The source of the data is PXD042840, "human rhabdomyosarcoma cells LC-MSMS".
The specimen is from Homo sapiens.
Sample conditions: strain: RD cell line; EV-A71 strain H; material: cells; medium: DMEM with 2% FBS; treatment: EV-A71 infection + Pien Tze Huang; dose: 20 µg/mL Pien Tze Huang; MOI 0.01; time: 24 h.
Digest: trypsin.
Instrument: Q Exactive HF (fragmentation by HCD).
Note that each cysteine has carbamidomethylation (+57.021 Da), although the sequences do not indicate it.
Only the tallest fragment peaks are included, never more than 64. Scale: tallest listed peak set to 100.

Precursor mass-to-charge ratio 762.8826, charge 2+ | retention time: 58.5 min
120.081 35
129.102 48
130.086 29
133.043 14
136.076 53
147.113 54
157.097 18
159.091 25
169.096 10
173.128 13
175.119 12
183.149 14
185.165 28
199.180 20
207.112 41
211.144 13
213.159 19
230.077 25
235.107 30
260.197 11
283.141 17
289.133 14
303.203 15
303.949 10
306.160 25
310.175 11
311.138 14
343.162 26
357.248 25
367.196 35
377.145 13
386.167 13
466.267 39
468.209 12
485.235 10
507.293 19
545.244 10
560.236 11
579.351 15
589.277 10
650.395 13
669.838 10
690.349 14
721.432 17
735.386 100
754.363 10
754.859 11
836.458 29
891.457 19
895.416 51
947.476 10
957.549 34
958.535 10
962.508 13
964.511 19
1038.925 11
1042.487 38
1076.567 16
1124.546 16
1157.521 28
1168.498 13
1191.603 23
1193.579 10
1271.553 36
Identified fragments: y1 at 147.113 | y1-H2O at 129.102 | F immonium at 120.081 | y1-NH3 at 130.086 | W immonium at 159.091 | a2 at 306.160 | y3 at 357.248 | y11 at 1191.603 | y8 at 891.457 | y10 at 1076.567 | b10 at 1168.498 | y2 at 260.197 | precursor-NH3^2+i at 754.859 | precursor-NH3^2 at 754.363 | y12^2 at 669.838
Shortlist:
* WFDGKEFSGNPIK	0.99
Modifications: none | Calculated mass: 1523.7409 Da | Backbone bonds with an ion: 7 of 12 | Organism: Homo sapiens | Neutral mass: 1523.751 Da | Residues the ladder does not order: G4-K5, E6-N10